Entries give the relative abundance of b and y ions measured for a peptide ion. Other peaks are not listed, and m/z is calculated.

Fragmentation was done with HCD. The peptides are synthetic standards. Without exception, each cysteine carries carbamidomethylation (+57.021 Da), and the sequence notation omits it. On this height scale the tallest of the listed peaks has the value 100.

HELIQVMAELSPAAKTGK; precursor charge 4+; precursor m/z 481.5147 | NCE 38
145.097: 5% <y4+++>
147.113: 32% <y1>
204.134: 21% <y2>
267.109: 15% <b2>
305.182: 23% <y3>
311.171: 10% <b5++>
336.706: 69% <y7++>
380.193: 80% <b3>
433.277: 23% <y4>
493.277: 44% <b4>
501.285: 11% <y10++>
504.314: 24% <y5>
536.803: 6% <y11++>
575.351: 30% <y6>
621.336: 77% <b5>
672.404: 100% <y7>
720.404: 76% <b6>
759.436: 56% <y8>
851.444: 6% <b7>
872.520: 19% <y9>

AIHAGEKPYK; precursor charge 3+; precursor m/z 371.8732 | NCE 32
147.113: 65% <y1>
185.128: 10% <b2>
204.118: 19% <y3++>
310.176: 49% <y2>
322.187: 38% <b3>
361.198: 6% <y6++>
396.716: 10% <y7++>
407.229: 100% <y3>
465.246: 41% <y8++>
535.324: 16% <y4>
579.289: 7% <b6>
721.388: 25% <y6>
792.425: 27% <y7>

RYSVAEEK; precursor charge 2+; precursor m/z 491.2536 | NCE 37
147.113: 100% <y1>
276.155: 25% <y2>
289.158: 8% <b5++>
407.204: 11% <b3>
506.272: 34% <b4>
577.309: 62% <b5>
662.336: 10% <y6>
706.352: 93% <b6>
835.394: 32% <b7>

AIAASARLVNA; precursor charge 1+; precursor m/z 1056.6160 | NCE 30
256.166: 16% <b3>
327.203: 23% <b4>
641.373: 44% <b7>
754.457: 15% <b8>
801.458: 12% <y8>
853.525: 18% <b9>
967.568: 26% <b10>
985.579: 100% <y10>

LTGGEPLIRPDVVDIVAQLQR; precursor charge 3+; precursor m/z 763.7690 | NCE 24
175.119: 3% <y1>
215.139: 30% <b2>
272.160: 1% <b3>
272.664: 1% <y4++>
303.178: 4% <y2>
308.182: 1% <y5++>
329.182: 3% <b4>
357.716: 2% <y6++>
414.259: 1% <y7++>
416.262: 4% <y3>
458.225: 24% <b5>
469.277: 1% <b9++>
471.772: 1% <y8++>
521.306: 1% <y9++>
544.320: 7% <y4>
555.277: 1% <b6>
575.317: 1% <b11++>
615.357: 20% <y5>
624.851: 3% <b12++>
668.361: 2% <b7>
674.385: 3% <b13++>
676.880: 1% <y12++>
714.426: 15% <y6>
731.899: 12% <b14++>
754.931: 9% <y13++>
781.445: 4% <b8>
788.441: 8% <b15++>
811.473: 4% <y14++>
827.510: 4% <y7>
837.975: 3% <b16++>
868.015: 2% <y15++>
873.493: 1% <b17++>
916.541: 100% <y16++>
937.523: 2% <b18++>
937.547: 2% <b9>
942.537: 8% <y8>
981.063: 5% <y17++>
994.065: 1% <b19++>
1009.573: 6% <y18++>
1038.084: 69% <y19++>
1041.605: 2% <y9>
1058.094: 1% <b20++>
1088.608: 13% <y20++>
1140.674: 1% <y10>
1248.695: 1% <b12>
1347.763: 1% <b13>
1352.753: 1% <y12>
1462.790: 1% <b14>
1575.874: 1% <b15>

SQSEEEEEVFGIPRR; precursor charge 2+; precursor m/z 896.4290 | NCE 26
175.119: 45% <y1>
216.098: 11% <b2>
428.273: 38% <y3>
487.283: 15% <y8++>
551.804: 40% <y9++>
598.378: 18% <y5>
616.325: 49% <y10++>
680.846: 100% <y11++>
788.884: 58% <y13++>
819.300: 13% <b7>
844.515: 36% <y7>
948.343: 13% <b8>
1102.600: 16% <y9>
1364.585: 14% <b12>

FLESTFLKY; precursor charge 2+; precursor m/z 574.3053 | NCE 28
182.081: 8% <y1>
261.160: 39% <b2>
310.176: 19% <y2>
336.192: 1% <y5++>
390.202: 7% <b3>
423.260: 6% <y3>
444.229: 1% <y7++>
477.234: 2% <b4>
500.771: 2% <y8++>
570.329: 5% <y4>
578.282: 8% <b5>
671.376: 7% <y5>
725.350: 3% <b6>
758.408: 27% <y6>
838.435: 3% <b7>
887.451: 100% <y7>
966.529: 1% <b8>
1000.535: 18% <y8>

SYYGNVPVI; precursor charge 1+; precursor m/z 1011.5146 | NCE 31
231.170: 13% <y2>
251.103: 26% <b2>
328.223: 100% <y3>
414.166: 17% <b3>
427.292: 13% <y4>
471.187: 13% <b4>
585.230: 21% <b5>
684.299: 66% <b6>